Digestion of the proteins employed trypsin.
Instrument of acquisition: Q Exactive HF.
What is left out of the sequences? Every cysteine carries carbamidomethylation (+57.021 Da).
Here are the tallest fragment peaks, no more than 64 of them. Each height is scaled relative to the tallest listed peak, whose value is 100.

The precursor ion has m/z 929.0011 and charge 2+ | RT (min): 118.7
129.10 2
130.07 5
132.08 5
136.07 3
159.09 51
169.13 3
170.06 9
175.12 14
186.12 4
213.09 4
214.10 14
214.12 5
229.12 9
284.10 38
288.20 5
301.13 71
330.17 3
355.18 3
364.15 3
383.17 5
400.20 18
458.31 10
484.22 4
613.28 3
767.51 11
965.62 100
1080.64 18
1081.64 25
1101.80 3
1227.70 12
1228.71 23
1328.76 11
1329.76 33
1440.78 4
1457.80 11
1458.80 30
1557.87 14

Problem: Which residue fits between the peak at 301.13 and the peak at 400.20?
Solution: gap=99.07; residue=valine (V); residue mass=99.07

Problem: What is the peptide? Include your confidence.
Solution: WNVETFDPTPVLGLLR [confident, 99%]

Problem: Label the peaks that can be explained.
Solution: y1 at 175.12, y2 at 288.20, y4 at 458.31, y7 at 767.51, y9 at 965.62, y10 at 1080.64, y11 at 1227.70, y12 at 1328.76, y13 at 1457.80, b2 at 301.13, b3 at 400.20, y13-NH3 at 1440.78, b2-NH3 at 284.10, b3-NH3 at 383.17, NV-CO internal at 186.12, DP internal at 213.09, NV internal at 214.12, VE internal at 229.12, VET internal at 330.17, TFD internal at 364.15, imm. W at 159.09

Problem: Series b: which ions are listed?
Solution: b2 and b3.

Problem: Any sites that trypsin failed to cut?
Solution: The peptide contains none.

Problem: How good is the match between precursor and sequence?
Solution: Error +2.4 ppm vs. calculated m/z 928.9989.